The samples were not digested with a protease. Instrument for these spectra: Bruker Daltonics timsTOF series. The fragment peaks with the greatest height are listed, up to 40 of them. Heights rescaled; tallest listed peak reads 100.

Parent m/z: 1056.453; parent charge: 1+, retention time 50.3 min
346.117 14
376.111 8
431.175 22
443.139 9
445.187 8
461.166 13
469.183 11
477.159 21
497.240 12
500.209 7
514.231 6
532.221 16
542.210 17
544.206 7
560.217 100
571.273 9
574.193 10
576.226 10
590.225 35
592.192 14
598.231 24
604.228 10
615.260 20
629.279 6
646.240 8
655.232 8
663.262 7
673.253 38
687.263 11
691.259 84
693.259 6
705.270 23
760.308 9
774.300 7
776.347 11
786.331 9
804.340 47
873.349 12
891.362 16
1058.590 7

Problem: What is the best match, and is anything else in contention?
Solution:
* DVTDEMLSF 0.99

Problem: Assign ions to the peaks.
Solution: 497.240: y4 | 431.175: b4 | 560.217: b5 | 691.259: b6 | 804.340: b7 | 542.210: b5-H2O | 673.253: b6-H2O | 786.331: b7-H2O | 532.221: a5 | 663.262: a6 | 776.347: a7 | 346.117: internal TDE | 376.111: internal DEM | 445.187: internal VTDE | 477.159: internal TDEM

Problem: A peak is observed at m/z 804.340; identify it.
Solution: The peak at m/z 804.340 is the ion b7, which here means the first 7 residues (DVTDEML), charge 1+.

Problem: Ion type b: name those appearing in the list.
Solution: b4, b5, b6 and b7.

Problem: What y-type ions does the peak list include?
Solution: y4.

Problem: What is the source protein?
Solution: Exportin-6 (XPO6, Q96QU8), residues 833 to 841.